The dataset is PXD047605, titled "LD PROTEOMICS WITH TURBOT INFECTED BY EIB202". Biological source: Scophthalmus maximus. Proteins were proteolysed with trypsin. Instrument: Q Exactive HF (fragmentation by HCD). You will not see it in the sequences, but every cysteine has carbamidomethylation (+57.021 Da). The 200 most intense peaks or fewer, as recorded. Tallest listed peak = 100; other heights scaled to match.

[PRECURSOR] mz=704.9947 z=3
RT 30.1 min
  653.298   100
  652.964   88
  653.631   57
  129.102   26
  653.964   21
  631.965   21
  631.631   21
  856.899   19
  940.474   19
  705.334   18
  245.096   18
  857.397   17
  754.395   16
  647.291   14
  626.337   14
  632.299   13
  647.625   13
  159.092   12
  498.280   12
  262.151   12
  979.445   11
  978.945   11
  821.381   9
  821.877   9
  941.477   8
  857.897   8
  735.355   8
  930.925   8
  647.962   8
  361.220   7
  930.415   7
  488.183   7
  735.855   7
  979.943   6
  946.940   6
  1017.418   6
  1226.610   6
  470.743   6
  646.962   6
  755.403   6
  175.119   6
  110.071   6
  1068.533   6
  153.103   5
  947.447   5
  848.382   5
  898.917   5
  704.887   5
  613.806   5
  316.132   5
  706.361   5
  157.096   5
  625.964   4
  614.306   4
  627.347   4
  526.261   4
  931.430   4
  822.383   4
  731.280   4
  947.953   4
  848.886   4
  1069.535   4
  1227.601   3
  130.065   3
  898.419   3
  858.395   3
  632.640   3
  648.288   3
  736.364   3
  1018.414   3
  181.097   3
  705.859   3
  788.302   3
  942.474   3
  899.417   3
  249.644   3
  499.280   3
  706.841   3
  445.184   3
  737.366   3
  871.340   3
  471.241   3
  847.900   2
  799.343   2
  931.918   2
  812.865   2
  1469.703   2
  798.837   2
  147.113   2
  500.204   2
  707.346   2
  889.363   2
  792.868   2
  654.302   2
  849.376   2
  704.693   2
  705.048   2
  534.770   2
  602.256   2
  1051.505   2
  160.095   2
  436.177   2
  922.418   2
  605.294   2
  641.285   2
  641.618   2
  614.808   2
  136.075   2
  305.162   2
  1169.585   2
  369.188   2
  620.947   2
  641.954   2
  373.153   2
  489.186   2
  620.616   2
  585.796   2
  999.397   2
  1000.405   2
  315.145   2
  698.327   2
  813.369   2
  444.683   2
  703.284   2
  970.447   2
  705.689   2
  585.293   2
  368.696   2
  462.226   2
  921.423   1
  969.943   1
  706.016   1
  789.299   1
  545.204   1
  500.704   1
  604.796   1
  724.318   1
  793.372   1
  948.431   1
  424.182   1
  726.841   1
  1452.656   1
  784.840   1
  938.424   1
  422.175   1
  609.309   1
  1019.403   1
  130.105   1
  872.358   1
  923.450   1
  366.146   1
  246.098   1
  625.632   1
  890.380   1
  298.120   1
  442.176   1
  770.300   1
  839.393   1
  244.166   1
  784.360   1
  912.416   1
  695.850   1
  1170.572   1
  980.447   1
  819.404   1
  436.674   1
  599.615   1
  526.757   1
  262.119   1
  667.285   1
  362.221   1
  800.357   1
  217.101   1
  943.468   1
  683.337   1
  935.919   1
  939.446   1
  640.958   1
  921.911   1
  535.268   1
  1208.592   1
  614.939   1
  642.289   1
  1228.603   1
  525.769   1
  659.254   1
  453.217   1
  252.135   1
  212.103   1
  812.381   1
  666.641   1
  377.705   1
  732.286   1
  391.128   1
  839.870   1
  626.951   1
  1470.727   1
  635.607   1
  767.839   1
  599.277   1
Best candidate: GVPM(ox)AGDGWGTQWQQHVSR - secure, 99%
Precursor error: +1.3 ppm; Explained intensity: 72%; Precursor neutral mass: 2111.962 Da
Interpreted peaks: 110.071 = H immonium; 129.102 = a2; 130.105 = a2 M+1; 157.096 = b2; 159.092 = W immonium; 160.095 = W immonium M+1; 175.119 = y1; 217.101 = int(PM(ox)-CO); 245.096 = int(PM(ox)); 246.098 = int(PM(ox)) M+1; 249.644 = y4^2+; 262.151 = y2; 305.162 = y5-NH3^2+; 315.145 = int(QW); 316.132 = int(PM(ox)A); 361.220 = y3; 362.221 = y3 M+1; 368.696 = y6-H2O^2+; 369.188 = y6-NH3^2+; 373.153 = int(PM(ox)AG); 377.705 = y6^2+; 391.128 = int(M(ox)AGD); 462.226 = y7-NH3^2+; 470.743 = y7^2+; 471.241 = y7^2+ M+1; 488.183 = int(PM(ox)AGD); 489.186 = int(PM(ox)AGD) M+1; 498.280 = y4; 499.280 = y4 M+1; 525.769 = y8-H2O^2+; 526.261 = y8-NH3^2+; 534.770 = y8^2+; 535.268 = y8^2+ M+1; 545.204 = int(PM(ox)AGDG); 585.293 = y9^2+; 585.796 = y9^2+ M+1; 604.796 = y10-H2O^2+; 605.294 = y10-NH3^2+; 609.309 = y5-NH3; 613.806 = y10^2+; 614.306 = y10^2+ M+1; 614.808 = y10^2+ M+2; 620.616 = y16^3+; 620.947 = y16^3+ M+1; 626.337 = y5; 652.964 = y17^3+; 653.298 = y17^3+ M+1; 653.631 = y17^3+ M+2; 653.964 = y17^3+ M+3; 698.327 = y11-NH3^2+; 706.841 = y11^2+; 707.346 = y11^2+ M+1; 726.841 = y12-NH3^2+; 735.355 = y12^2+; 735.855 = y12^2+ M+1; 754.395 = y6; 755.403 = y6 M+1; 784.360 = y13-NH3^2+; 792.868 = y13^2+; 793.372 = y13^2+ M+1; 812.381 = y14-H2O^2+; 812.865 = y14-NH3^2+; 813.369 = y14-NH3^2+ M+1; 821.381 = y14^2+; 821.877 = y14^2+ M+1; 822.383 = y14^2+ M+2; 847.900 = y15-H2O^2+; 848.382 = y15-NH3^2+; 848.886 = y15-NH3^2+ M+1; 856.899 = y15^2+; 857.397 = y15^2+ M+1; 857.897 = y15^2+ M+2; 858.395 = y15^2+ M+3; 898.419 = y16-CH4SO^2+; 898.917 = y16-CH4SO^2+ M+1; 899.417 = y16-CH4SO^2+ M+2; 921.911 = y16-NH3^2+; 922.418 = y16-NH3^2+ M+1; 923.450 = y7-NH3; 930.415 = y16^2+; 930.925 = y16^2+ M+1; 931.430 = y16^2+ M+2; 940.474 = y7; 941.477 = y7 M+1; 942.474 = y7 M+2; 946.940 = y17-CH4SO^2+; 947.447 = y17-CH4SO^2+ M+1; 947.953 = y17-CH4SO^2+ M+2; 978.945 = y17^2+; 979.445 = y17^2+ M+1; 979.943 = y17^2+ M+2; 980.447 = y17^2+ M+3; 1051.505 = y8-NH3; 1068.533 = y8; 1069.535 = y8 M+1; 1169.585 = y9; 1208.592 = y10-H2O; 1226.610 = y10; 1469.703 = y12